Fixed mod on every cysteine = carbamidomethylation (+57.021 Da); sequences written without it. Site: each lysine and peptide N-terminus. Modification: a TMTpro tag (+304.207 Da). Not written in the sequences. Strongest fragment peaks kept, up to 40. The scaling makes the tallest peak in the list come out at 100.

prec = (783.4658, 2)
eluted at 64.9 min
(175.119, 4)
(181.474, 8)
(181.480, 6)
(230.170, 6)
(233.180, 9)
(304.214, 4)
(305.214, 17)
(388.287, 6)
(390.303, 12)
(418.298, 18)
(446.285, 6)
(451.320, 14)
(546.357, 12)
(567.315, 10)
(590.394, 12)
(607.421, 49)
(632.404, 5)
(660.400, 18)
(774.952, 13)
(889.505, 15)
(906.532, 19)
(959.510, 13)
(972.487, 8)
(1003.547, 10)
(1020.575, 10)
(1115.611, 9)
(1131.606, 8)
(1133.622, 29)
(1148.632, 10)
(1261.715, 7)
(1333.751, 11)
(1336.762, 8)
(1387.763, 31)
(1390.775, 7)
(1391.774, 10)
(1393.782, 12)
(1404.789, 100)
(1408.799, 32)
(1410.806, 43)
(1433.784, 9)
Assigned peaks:
451.320: y1 +K
607.421: y2 +R
906.532: y5 +PSD
1020.575: y6 +N
1148.632: y7 +Q
418.298: b1 +L
546.357: b2 +Q
660.400: b3 +N
959.510: b6 +PSD
1115.611: b7 +R
590.394: y2-NH3
889.505: y5-NH3
1003.547: y6-NH3
1131.606: y7-NH3
390.303: a1
632.404: a3
774.952: precursor-NH3(2+)
305.214: whole tag
Candidate sequences: {"LQNPSDRK": "99%"}
Mods: only the fixed ones
Elemental formula: C55[13C]14H118N16[15N]4O20
Mass error: -0.8 ppm
Cleavages seen: 5 of 7
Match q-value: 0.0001
Protein: Vesicle-associated membrane protein-associated protein A (Vapa, Q9WV55)
Residues the ladder does not order: P4-D6

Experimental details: The study covers Homo sapiens and Mus musculus. Experimental condition: run type: fraction series; material: hippocampus; tmt channels: wild type and Crbn knockout mice (4 each); fraction: 14. enzyme=trypsin. Acquisition: HCD on Orbitrap Eclipse.